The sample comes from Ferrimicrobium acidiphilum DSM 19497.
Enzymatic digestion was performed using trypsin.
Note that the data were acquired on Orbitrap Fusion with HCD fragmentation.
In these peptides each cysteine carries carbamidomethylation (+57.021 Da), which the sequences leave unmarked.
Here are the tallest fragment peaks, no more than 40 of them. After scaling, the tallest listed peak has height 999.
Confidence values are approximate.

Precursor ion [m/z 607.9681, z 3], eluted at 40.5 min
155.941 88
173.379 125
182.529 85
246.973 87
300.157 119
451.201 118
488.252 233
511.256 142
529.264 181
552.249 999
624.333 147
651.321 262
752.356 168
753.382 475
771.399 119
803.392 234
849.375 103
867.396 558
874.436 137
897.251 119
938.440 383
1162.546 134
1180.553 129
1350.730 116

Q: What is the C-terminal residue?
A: R (arginine).

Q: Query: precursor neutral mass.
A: 1820.882 Da; that is (m/z − 1.00728) times 3.

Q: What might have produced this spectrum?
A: GATEGLIEIADTVTEM(+15.99)R 99%

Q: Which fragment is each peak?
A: 300.157 (int EGL), 451.201 (y3), 488.252 (y4-CH4SO), 511.256 (b6-H2O), 529.264 (b6), 552.249 (y4), 624.333 (b7-H2O), 651.321 (y5), 752.356 (y6), 753.382 (b8-H2O), 771.399 (b8), 803.392 (y7-CH4SO), 849.375 (y7-H2O), 867.396 (y7), 874.436 (y16-NH3++), 938.440 (y8), 1162.546 (y10-H2O), 1180.553 (y10)

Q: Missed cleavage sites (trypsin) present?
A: Zero.

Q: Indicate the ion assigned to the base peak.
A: m/z 552.249: y4, the last 4 residues (TEMR), charge 1+.

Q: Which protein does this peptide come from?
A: Cob(I)yrinic acid a,c-diamide adenosyltransferase (cobO, A0A0D8FXZ1), residues 139 to 155.

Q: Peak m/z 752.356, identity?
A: At m/z 752.356: y6, corresponding to the last 6 residues (TVTEMR), charge 1+.